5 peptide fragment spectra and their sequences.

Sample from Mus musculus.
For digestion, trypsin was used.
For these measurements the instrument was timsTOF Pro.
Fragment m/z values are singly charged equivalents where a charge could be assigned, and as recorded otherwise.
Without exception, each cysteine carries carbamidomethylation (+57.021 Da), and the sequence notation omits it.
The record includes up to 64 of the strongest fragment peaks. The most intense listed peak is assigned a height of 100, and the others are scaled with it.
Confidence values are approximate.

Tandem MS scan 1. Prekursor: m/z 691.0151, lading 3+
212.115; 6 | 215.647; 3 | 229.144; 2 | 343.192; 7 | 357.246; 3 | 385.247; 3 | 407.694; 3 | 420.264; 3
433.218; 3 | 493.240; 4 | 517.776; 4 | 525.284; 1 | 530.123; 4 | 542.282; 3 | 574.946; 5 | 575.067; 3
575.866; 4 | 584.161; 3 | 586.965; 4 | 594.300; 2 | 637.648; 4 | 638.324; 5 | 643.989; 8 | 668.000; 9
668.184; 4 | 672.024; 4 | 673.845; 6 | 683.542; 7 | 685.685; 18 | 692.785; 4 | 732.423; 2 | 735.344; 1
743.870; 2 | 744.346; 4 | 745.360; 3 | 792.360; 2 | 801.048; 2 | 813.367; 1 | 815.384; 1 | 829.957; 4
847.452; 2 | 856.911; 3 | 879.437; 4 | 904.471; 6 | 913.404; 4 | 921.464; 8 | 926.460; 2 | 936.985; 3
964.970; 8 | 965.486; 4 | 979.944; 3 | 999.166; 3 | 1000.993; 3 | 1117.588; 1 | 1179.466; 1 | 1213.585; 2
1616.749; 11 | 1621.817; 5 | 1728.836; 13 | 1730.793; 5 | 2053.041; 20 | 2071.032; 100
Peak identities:
m/z 343.192: b4
m/z 525.284: y4
m/z 735.344: y12-17^2+
m/z 743.870: y12^2+
m/z 813.367: y6
m/z 921.464: y15^2+
m/z 926.460: y7
m/z 964.970: y16^2+
m/z 1728.836: y14
Likeliest peptide: AASLLEHHASQLCQHVNR (highly likely)
Theoretical neutral mass: 2070.0177 Da
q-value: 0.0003
Protein's organism: Mus musculus
Observed mass: 2070.023 Da
Residues whose order the peaks leave open: L5-E6, H7-Q11, C13-Q14, H15-R18

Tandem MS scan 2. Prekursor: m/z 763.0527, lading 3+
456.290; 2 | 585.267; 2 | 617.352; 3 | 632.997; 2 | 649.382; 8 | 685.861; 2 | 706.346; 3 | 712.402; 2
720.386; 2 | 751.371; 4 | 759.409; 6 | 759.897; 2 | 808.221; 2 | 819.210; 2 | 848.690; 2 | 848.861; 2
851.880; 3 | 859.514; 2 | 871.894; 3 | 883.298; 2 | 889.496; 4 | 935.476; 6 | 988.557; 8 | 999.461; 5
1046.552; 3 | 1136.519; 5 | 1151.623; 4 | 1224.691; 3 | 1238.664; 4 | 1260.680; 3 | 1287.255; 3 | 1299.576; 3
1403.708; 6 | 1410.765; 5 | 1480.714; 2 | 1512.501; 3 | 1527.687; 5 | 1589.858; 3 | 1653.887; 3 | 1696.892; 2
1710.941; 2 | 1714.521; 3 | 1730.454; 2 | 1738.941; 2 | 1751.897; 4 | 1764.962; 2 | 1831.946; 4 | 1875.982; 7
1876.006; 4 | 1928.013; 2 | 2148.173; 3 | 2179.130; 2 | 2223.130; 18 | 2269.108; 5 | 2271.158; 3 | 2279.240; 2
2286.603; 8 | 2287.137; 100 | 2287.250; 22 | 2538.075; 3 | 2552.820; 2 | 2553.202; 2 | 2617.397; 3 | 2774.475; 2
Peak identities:
m/z 585.267: y4
m/z 649.382: b5
m/z 859.514: b7
m/z 988.557: b8
m/z 999.461: y7
m/z 1136.519: y8
m/z 1151.623: b9
m/z 1299.576: y9
m/z 1403.708: b11
m/z 2287.137: precursor
Likeliest peptide: RFVVFPIEYHDIWQM(ox)YK (highly likely)
Theoretical neutral mass: 2286.1296 Da
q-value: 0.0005
Protein's organism: Mus musculus
Observed mass: 2286.136 Da
Residues whose order the peaks leave open: R1-F5, P6-I7, I12-W13, Q14-K17

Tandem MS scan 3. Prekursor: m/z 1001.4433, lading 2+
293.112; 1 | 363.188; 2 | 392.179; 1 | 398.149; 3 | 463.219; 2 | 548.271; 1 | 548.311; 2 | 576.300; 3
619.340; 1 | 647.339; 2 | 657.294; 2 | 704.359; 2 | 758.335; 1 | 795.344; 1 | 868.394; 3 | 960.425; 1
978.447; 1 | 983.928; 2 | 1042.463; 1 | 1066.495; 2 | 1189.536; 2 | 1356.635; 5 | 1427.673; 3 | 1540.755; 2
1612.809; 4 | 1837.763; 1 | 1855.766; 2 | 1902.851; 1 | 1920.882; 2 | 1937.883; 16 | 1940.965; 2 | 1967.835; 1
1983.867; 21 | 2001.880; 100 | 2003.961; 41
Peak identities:
m/z 363.188: y3
m/z 398.149: b3
m/z 657.294: y5
m/z 758.335: y6
m/z 795.344: b7-18
m/z 868.394: y14^2+
m/z 960.425: b8
m/z 1042.463: y8
m/z 1189.536: y9
m/z 1837.763: b15-18
m/z 1855.766: b15
m/z 2001.880: precursor
Likeliest peptide: EHMTTNVFHFTFM(ox)SEK (highly likely)
Theoretical neutral mass: 2000.8761 Da
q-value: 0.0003
Observed mass: 2000.872 Da
Residues whose order the peaks leave open: E1-H2, T4-V7, H9-F10, F12-M13, S14-E15

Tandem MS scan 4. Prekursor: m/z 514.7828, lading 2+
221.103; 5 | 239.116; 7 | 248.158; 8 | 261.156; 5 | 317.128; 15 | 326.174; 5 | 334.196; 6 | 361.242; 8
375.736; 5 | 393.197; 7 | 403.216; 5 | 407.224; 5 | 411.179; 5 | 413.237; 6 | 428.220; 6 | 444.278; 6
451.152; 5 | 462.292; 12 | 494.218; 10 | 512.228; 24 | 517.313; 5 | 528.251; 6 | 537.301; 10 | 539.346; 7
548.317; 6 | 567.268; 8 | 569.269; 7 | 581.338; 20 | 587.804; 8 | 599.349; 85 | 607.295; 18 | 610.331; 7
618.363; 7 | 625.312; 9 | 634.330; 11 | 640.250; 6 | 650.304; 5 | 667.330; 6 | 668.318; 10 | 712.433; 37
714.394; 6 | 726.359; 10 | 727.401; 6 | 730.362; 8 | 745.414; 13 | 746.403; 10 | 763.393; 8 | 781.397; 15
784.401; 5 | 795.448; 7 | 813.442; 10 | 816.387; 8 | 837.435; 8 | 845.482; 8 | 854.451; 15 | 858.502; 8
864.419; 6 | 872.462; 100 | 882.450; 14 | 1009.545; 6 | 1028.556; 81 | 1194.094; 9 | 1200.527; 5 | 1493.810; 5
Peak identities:
m/z 248.158: y2
m/z 317.128: b3
m/z 361.242: y3
m/z 411.179: internal CIH
m/z 428.220: y7-17^2+
m/z 444.278: y4-18
m/z 462.292: y4
m/z 512.228: internal CIHT
m/z 567.268: b5
m/z 581.338: y5-18
m/z 599.349: y5
m/z 650.304: b6-18
m/z 668.318: b6
m/z 712.433: y6
m/z 763.393: b7-18
m/z 781.397: b7
m/z 854.451: y7-18
m/z 872.462: y7
m/z 882.450: b8
m/z 1028.556: precursor
Likeliest peptide: GVCIHTLTK (almost certain)
Theoretical neutral mass: 1027.5485 Da
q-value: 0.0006
Protein's organism: Mus musculus
Observed mass: 1027.551 Da
Residues whose order the peaks leave open: G1-V2

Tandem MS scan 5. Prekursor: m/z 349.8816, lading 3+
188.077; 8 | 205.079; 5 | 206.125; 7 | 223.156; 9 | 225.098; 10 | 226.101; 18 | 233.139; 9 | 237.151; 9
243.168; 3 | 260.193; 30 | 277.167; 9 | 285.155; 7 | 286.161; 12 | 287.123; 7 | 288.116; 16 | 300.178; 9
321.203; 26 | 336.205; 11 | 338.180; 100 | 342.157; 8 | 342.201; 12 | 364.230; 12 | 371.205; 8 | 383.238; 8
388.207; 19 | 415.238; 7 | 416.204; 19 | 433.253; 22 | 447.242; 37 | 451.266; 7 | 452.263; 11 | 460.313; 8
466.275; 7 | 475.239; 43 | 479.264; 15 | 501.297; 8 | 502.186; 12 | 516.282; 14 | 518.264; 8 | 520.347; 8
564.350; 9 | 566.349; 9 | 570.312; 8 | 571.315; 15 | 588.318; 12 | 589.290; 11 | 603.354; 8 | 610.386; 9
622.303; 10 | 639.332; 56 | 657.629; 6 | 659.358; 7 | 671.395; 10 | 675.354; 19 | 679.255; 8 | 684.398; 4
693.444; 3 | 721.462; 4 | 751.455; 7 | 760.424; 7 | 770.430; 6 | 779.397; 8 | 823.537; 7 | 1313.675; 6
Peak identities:
m/z 225.098: b2
m/z 243.168: y2-17
m/z 260.193: y2
m/z 338.180: b3
m/z 364.230: internal LHL
m/z 388.207: internal HLH
m/z 447.242: a4
m/z 451.266: b8^2+
m/z 460.313: y4
m/z 475.239: b4
m/z 570.312: b5-18
m/z 588.318: b5
m/z 675.354: b6
m/z 770.430: b7-18
m/z 823.537: y7
Likeliest peptide: SHLHLSLLK (almost certain)
Theoretical neutral mass: 1046.6237 Da
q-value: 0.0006
Protein's organism: Mus musculus
Observed mass: 1046.623 Da
Residues whose order the peaks leave open: S1-H2